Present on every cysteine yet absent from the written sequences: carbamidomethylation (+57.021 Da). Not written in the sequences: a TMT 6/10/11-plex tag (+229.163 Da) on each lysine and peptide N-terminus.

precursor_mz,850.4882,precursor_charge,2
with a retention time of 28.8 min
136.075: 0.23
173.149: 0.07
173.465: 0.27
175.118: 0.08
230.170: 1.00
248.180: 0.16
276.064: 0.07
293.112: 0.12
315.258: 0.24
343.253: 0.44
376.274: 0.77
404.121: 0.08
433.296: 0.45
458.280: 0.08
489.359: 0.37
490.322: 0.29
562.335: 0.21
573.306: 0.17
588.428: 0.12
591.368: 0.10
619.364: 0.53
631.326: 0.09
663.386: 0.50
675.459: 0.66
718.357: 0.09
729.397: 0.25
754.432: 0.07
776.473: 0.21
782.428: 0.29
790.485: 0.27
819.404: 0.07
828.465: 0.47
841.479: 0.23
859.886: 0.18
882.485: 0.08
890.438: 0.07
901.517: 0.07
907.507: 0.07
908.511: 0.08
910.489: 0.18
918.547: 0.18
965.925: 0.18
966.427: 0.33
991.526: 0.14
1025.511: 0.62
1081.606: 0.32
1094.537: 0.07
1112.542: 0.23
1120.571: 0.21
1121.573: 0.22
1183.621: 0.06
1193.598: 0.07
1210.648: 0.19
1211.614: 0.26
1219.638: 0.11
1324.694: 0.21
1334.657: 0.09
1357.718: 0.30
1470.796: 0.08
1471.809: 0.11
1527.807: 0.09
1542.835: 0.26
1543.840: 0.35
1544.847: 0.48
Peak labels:
ion	m/z
intact tag	230.170
y1	376.274
y4	675.459
b6	1025.511
b3	619.364
b1	343.253
y2	489.359
y7	1081.606
y9	1357.718
b2	490.322
b4	782.428
y5	790.485
b8	1211.614
a1	315.258
imm(Y)	136.075
parent-H2O++	841.479
b7	1112.542
b9	1324.694
y8	1210.648
b5	910.489
y6	918.547
int EY	293.112
y3	588.428
a3	591.368
a5	882.485
y6-NH3	901.517
b8-H2O	1193.598
b7-H2O	1094.537
a4	754.432
a8	1183.621
Call: LFEYQDSVLK, probability 99%
Mods: only the fixed ones
Bond coverage: 9 of 9
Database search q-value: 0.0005
Protein match: Signal recognition particle subunit SRP72 (CTHT_0028810, G0S7U1)
Location: 304-313
Residues whose order the peaks leave open: none

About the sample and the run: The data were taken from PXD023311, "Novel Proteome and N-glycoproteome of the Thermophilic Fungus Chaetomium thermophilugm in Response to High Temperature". Sample species: Thermochaetoides thermophila. Experimental condition: strain: CGMCC 3.17990; material: mycelium; medium: CCM medium; time: 3 days growth; temperature: 30, 50 and 55 °C mixed in one TMT set; fraction: 5. Protease used: trypsin. Measured on Q Exactive Plus (HCD).